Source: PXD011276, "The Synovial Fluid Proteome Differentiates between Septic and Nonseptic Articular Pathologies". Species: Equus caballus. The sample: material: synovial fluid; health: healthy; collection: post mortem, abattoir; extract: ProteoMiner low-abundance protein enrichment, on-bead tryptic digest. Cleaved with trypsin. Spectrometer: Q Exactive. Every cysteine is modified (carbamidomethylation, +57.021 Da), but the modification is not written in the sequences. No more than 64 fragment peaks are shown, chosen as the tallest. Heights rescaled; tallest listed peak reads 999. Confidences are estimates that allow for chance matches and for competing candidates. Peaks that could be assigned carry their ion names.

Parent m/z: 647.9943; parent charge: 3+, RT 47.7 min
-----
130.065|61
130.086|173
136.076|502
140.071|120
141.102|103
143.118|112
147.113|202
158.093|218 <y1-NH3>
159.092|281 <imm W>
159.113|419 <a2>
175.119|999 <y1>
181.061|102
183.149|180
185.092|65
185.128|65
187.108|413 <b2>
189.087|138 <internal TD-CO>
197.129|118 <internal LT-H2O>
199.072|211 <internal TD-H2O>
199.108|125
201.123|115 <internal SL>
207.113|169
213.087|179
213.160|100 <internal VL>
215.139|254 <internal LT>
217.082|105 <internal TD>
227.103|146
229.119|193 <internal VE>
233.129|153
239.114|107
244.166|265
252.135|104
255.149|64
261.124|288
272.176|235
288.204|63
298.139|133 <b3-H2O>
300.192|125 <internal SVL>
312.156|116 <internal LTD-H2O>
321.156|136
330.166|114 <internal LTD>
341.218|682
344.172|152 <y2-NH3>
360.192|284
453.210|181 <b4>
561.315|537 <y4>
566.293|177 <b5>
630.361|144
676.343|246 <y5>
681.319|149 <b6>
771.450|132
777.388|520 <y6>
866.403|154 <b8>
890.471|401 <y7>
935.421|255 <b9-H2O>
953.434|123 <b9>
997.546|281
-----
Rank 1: SVEHIDGQSVLTDSLWR
Confidence: 99%
Close rivals: nothing close
Mods: none | Molecular formula: C84H132N24O29 | Share of listed intensity explained: 57% | Bond coverage: 11 of 16 | Observed mass: 1940.961 Da | Order not fixed by the main ion series: S1-V2, E3-H4, G7-Q8, S14-W16